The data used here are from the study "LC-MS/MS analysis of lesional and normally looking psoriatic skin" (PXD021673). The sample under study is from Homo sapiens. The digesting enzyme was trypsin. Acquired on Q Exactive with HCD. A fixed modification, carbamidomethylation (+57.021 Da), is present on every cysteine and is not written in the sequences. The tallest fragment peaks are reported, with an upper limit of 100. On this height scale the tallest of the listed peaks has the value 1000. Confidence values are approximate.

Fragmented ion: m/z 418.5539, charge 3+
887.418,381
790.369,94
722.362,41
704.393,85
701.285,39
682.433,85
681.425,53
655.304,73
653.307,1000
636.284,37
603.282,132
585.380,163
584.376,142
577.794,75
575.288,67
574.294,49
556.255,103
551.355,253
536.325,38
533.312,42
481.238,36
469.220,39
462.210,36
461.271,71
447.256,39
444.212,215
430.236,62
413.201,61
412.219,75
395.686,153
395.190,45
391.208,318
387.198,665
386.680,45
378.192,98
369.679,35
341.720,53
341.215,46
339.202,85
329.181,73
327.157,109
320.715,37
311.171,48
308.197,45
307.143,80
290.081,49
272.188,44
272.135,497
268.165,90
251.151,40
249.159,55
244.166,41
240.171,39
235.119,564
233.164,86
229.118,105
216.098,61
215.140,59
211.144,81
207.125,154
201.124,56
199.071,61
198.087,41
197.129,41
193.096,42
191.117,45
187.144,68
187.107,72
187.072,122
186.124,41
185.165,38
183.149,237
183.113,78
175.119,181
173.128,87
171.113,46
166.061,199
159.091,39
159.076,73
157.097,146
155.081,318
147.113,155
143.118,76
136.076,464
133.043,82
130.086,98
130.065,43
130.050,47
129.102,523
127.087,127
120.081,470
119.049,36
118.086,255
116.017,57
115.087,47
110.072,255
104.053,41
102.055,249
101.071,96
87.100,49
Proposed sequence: VGPLPHPSYMR (0.99)
PTMs: none; Error: +1.0 ppm; Cleavage: one end was not made by the enzyme
Identified fragments: 175.12 is y1, 469.22 is y3, 556.26 is y4, 653.31 is y5, 327.16 is y5^2+, 790.37 is y6, 395.69 is y6^2+, 887.42 is y7, 444.21 is y7^2+, 577.79 is y10^2+, 157.10 is b2, 636.28 is y5-17, 386.68 is y6-18^2+, 129.10 is a2, 268.17 is int(GPL), 308.20 is int(PLP), 104.05 is imm. M, 110.07 is imm. H, 136.08 is imm. Y